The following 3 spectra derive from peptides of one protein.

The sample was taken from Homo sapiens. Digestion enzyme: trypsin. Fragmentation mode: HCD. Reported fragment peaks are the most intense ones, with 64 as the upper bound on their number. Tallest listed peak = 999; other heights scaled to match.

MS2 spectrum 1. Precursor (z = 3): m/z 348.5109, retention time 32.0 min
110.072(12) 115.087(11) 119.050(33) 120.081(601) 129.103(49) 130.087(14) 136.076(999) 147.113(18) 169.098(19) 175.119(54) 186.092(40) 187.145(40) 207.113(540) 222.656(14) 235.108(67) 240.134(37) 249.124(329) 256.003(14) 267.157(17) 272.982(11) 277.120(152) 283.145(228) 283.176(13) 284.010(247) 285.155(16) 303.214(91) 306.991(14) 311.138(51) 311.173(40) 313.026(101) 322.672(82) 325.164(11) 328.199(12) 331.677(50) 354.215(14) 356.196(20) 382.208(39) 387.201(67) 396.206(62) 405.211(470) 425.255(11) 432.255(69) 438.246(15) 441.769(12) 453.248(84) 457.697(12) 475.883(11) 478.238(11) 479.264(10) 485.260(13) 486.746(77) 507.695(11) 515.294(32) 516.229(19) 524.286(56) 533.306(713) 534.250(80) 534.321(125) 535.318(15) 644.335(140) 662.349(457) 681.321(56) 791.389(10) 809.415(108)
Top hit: AYFETERK, 0.99
What each peak is:
Imm-F: 120.081
y_1-H2O: 129.103
y_1-NH3: 130.087
Imm-Y: 136.076
y_1: 147.113
a_2: 207.113
b_2: 235.108
int FE-CO: 249.124
y_4^2: 267.157
int FE: 277.120
int YF-CO: 283.145
y_2: 303.214
int YF: 311.138
y_5-H2O^2: 322.672
y_5^2: 331.677
int TER: 387.201
y_6-H2O^2: 396.206
y_6^2: 405.211
y_3: 432.255
y_7^2: 486.746
y_4-H2O: 515.294
y_4: 533.306
y_5-H2O: 644.335
y_5: 662.349
y_6: 809.415

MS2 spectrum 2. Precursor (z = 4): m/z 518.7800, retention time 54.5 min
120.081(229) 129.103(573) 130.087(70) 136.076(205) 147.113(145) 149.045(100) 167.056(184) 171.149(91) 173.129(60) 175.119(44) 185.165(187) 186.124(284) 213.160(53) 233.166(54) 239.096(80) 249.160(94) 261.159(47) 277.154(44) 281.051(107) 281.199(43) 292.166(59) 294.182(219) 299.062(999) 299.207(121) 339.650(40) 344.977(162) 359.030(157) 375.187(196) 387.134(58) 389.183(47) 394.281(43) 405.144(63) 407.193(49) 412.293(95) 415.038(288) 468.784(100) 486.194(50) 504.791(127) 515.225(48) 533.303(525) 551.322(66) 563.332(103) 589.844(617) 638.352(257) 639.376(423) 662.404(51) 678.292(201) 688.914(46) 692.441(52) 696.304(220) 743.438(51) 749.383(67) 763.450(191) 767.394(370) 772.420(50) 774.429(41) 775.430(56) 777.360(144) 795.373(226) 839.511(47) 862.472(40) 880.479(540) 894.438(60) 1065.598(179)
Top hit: YKDMGTVVLGKLESGSIFK, 0.90
What each peak is:
Imm-F: 120.081
y_1-H2O: 129.103
y_1-NH3: 130.087
Imm-Y: 136.076
y_1: 147.113
int VL-CO: 185.165
int GK: 186.124
int VL: 213.160
int IF-CO: 233.166
int IF: 261.159
y_2-NH3: 277.154
b_2: 292.166
y_2: 294.182
int LGK: 299.207
b_6-H2O^2: 339.650
b_3-H2O: 389.183
int DMGT: 405.144
b_3: 407.193
int LGKL: 412.293
y_9^2: 504.791
y_10^2: 533.303
y_5: 551.322
y_11^2: 589.844
y_6: 638.352
y_12^2: 639.376
b_6-H2O: 678.292
y_13^2: 688.914
b_6: 696.304
y_7-H2O: 749.383
y_7: 767.394
b_7-H2O: 777.360
b_7: 795.373
y_8-H2O: 862.472
y_8: 880.479
b_8: 894.438
y_10: 1065.598

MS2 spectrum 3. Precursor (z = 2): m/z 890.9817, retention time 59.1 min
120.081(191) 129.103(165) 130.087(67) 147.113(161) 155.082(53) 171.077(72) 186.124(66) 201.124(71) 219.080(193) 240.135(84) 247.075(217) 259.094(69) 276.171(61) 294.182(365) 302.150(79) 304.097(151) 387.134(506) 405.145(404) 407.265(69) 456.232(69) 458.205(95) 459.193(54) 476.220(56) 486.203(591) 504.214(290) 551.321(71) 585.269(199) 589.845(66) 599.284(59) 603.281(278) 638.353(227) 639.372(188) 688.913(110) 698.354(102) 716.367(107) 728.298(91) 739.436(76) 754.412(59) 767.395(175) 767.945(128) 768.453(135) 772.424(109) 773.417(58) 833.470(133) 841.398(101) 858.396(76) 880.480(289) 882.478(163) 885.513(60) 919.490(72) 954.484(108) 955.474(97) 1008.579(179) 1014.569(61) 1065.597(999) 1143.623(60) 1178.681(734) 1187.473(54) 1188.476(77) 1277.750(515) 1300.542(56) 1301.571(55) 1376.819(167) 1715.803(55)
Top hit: DMGTVVLGKLESGSIFK, 0.99
What each peak is:
Imm-F: 120.081
y_1-H2O: 129.103
y_1-NH3: 130.087
y_1: 147.113
int GK: 186.124
int TV: 201.124
a_2: 219.080
b_2: 247.075
y_2-H2O: 276.171
y_2: 294.182
b_3: 304.097
b_4-H2O: 387.134
b_4: 405.145
y_3: 407.265
a_5: 476.220
b_5-H2O: 486.203
b_5: 504.214
y_5: 551.321
b_6-H2O: 585.269
y_11^2: 589.845
b_6: 603.281
y_6: 638.353
y_13^2: 688.913
b_7-H2O: 698.354
b_7: 716.367
y_14^2: 739.436
y_7: 767.395
y_15^2: 767.945
y_15^2+i: 768.453
y_16^2: 833.470
y_8: 880.480
y_9: 1008.579
b_10: 1014.569
y_10: 1065.597
y_11: 1178.681
y_12: 1277.750
y_13: 1376.819

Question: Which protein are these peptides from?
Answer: Eukaryotic peptide chain release factor GTP-binding subunit ERF3B (GSPT2, Q8IYD1).

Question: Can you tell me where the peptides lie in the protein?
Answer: AYFETERK (274-281), YKDMGTVVLGKLESGSIFK (439-457), DMGTVVLGKLESGSIFK (441-457).

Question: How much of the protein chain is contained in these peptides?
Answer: That is 27 of 628 residues, so 4%.